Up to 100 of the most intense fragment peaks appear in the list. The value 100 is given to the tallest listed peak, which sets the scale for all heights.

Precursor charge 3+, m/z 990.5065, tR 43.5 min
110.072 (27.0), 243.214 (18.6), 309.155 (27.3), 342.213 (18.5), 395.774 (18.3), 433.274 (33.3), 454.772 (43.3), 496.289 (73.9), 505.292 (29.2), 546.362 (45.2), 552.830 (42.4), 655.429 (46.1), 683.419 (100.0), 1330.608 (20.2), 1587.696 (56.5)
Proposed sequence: (+304.21)-GALHPQTILFPC(+57.02)PAC(+57.02)QGDVELGER
Match confidence: 90%
Also possible: none close
Molecular formula: C123[13C]7H206N34[15N]2O39S2 | Bonds covered: 7 of 23 | From protein: Tripartite motif-containing protein 46 (Trim46, Q7TNM2) | Location: 119-142
What each peak is: 1330.608 -> y12+, 1587.696 -> y14+, 433.274 -> b2+, 546.362 -> b3+, 683.419 -> b4+, 342.213 -> b4++, 454.772 -> b6++, 505.292 -> b7++, 496.289 -> b7-H2O++, 552.830 -> b8-H2O++, 655.429 -> a4+, 110.072 -> imm(H)

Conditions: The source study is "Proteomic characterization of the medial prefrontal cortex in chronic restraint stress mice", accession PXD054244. Material from Mus musculus was analysed. Sample conditions: material: medial prefrontal cortex. Proteolysis: trypsin. Measured on Orbitrap Fusion Lumos.